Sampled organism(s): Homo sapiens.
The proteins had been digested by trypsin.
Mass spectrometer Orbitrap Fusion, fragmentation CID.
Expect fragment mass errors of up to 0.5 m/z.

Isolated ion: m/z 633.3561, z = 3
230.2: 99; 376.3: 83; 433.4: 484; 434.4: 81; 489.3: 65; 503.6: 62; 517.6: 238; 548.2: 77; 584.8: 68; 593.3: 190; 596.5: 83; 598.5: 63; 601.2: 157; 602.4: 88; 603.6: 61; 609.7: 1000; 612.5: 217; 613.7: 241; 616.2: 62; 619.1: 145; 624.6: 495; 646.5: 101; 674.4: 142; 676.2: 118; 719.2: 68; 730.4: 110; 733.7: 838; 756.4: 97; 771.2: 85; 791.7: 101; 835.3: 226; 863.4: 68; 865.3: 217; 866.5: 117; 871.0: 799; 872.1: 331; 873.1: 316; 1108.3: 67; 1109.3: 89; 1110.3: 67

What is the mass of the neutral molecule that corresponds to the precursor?
The calculation (m/z − 1.00728) × 3 returns 1897.046 Da.

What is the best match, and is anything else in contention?
(tmt)-SATLQFRPGYDGK(tmt), near certain

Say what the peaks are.
| m/z | ion |
|---|---|
| 376.3 | y1 |
| 433.4 | y2 or y6++ |
| 489.3 | b3 |
| 517.6 | b7++ |
| 548.2 | y3 |
| 584.8 | y8++ |
| 602.4 | b4 |
| 676.2 | b10++ |
| 730.4 | b5 |
| 733.7 | b11++ |
| 791.7 | y12++ |
| 865.3 | y6 |

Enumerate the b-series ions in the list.
b3, b4, b5, b7, b10 and b11.